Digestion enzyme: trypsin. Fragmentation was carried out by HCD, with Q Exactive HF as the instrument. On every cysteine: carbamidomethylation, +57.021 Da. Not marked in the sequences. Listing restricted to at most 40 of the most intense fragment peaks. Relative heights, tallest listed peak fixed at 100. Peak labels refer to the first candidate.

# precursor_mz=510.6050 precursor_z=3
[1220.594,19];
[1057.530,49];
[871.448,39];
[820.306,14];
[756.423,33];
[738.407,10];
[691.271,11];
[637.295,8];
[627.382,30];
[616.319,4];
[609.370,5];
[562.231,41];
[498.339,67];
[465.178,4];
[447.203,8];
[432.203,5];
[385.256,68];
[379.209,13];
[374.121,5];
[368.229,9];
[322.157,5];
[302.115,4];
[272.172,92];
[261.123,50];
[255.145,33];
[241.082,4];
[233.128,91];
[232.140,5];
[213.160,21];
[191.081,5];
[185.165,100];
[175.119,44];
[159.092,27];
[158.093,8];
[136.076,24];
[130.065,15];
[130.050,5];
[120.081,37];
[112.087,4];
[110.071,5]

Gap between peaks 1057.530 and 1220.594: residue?
The distance between the peaks is 163.064, which fits the residue mass of tyrosine (Y), 163.063.

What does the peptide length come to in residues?
12 residues in total.

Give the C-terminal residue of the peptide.
R = arginine.

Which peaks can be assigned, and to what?
ion	m/z
imm. R-NH3	112.087
imm. Y	136.076
y1-NH3	158.093
imm. W	159.092
y1	175.119
a2	185.165
b2	213.160
int PY-CO	233.128
y2-NH3	255.145
int PY	261.123
y2	272.172
int WD	302.115
y3-NH3	368.229
int DEE	374.121
y3	385.256
int PYW	447.203
int YWD	465.178
y4	498.339
int PYWD	562.231
y5-H2O	609.370
y5	627.382
int PYWDE	691.271
y6-H2O	738.407
y6	756.423
y7	871.448
y8	1057.530
y9	1220.594

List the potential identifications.
VIPYWDEEILPR (very strong)

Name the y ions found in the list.
y1, y2, y3, y4, y5, y6, y7, y8 and y9.